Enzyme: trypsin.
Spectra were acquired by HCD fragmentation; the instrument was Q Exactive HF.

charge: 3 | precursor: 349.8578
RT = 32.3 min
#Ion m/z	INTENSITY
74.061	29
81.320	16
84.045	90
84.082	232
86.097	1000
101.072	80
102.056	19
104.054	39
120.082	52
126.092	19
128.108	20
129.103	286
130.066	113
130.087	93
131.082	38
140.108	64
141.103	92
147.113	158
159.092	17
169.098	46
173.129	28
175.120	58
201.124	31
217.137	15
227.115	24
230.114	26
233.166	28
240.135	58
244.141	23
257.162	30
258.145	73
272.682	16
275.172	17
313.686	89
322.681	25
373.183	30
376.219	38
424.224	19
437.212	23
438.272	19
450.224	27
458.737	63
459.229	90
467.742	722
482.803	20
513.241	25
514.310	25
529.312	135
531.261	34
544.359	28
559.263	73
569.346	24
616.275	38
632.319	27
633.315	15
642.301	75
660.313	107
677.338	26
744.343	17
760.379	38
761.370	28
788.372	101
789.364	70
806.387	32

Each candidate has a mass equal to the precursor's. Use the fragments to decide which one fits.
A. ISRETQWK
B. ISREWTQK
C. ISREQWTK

B, namely ISREWTQK. Matched ions (b and y): 5 for A, 7 for B and 5 for C.

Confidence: highly likely
Peaks accounted for:
- y1, 147.113
- y1++, 74.061
- y2, 275.172
- y3, 376.219
- y6++, 424.224
- y7++, 467.742
- b2, 201.124
- y1-H2O, 129.103
- y1-NH3, 130.087
- y2-H2O, 257.162
- y2-NH3, 258.145
- y7-H2O++, 458.737
- y7-NH3++, 459.229
- a2, 173.129
- TQ internal, 230.114
- SR internal, 244.141
- SRE internal, 373.183
- SREW internal, 559.263
- immonium E-H2O, 84.045
- immonium K-NH3, 84.082
- immonium L/I, 86.097
- immonium Q, 101.072
- immonium E, 102.056
- immonium W, 159.092